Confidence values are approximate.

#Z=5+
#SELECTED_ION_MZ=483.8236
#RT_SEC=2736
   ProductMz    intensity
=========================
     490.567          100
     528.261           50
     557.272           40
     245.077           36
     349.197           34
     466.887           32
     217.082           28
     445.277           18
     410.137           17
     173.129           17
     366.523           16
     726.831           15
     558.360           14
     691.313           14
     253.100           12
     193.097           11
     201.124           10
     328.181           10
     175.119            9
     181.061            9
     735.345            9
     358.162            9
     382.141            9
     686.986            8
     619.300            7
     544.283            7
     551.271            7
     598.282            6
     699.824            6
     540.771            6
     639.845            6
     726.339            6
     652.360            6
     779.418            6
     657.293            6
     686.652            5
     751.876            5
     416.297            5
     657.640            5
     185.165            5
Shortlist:
#1 DELSDWSLAGEDDRETRHQR - 99%
PTMs: none
Formula: C98H151N33O39
Monoisotopic mass: 2414.0847 Da
Mass error: -1.3 ppm
Bonds covered: 12 of 19
Order taken from the database: D1-E2, G10-D12, R14-E15, T16-Q19
Peak identities: int(LS-CO) at 173.129, y1 at 175.119, int(LS) at 201.124, a2 at 217.082, b2 at 245.077, y7+++ at 328.181, y5++ at 349.197, b3 at 358.162, y8+++ at 366.523, y11+++ at 466.887, y12+++ at 490.567, y13+++ at 528.261, y8-NH3++ at 540.771, y14+++ at 557.272, y9-NH3++ at 598.282, y15+++ at 619.300, y16+++ at 657.640, y17+++ at 686.652, y17+++ 13C at 686.986, y11-NH3++ at 691.313, y11++ at 699.824, y12-H2O++ at 726.339, y12-NH3++ at 726.831, y12++ at 735.345

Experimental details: The sample originates from Mus musculus. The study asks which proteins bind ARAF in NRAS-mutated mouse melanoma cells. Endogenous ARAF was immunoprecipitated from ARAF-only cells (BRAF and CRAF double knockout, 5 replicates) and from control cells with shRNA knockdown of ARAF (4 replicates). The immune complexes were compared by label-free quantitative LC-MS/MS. Sample details: strain: NRAS-mutated mouse melanoma cells; material: cultured melanoma cells; medium: HAM F-12 with 10% fetal bovine serum; extract: anti-ARAF immunoprecipitation, on-bead tryptic digest. Cleaved with trypsin. Instrument: Q Exactive HF-X, HCD.